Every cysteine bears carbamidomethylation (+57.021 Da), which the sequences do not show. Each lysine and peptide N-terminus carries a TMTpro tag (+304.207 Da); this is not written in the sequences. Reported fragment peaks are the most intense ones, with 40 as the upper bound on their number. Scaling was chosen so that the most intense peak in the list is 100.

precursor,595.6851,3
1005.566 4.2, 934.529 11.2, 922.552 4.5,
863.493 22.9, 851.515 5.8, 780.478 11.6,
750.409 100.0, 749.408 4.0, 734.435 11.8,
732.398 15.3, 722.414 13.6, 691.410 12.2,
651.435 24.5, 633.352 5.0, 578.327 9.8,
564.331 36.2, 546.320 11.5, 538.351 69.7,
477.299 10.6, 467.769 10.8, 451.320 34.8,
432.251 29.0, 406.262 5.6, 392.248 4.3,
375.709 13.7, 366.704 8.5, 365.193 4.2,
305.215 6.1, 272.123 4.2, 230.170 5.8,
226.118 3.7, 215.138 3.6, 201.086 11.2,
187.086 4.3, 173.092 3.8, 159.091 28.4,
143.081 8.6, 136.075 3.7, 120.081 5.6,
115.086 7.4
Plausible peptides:
* TASWLAAELSK - 99%
Matched intensity: 76%; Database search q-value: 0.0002; Precursor neutral mass: 1784.033 Da
Fragment annotation: 750.409 is b4; 538.351 is y2; 564.331 is b3; 451.320 is y1; 159.091 is immonium W; 651.435 is y3; 863.493 is b5; 732.398 is b4-H2O; 722.414 is a4; 780.478 is y4; 546.320 is b3-H2O; 201.086 is internal AE; 934.529 is b6; 477.299 is b2; 143.081 is internal AA; 115.086 is internal AA-CO; 305.215 is whole tag; 851.515 is y5; 406.262 is b1; 922.552 is y6; 1005.566 is b7; 272.123 is internal AAE; 173.092 is internal AE-CO

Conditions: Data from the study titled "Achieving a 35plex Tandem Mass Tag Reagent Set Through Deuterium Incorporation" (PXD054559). Organism(s): Homo sapiens. Sample conditions: material: cells. Protease used: trypsin. Fragmentation was carried out by HCD.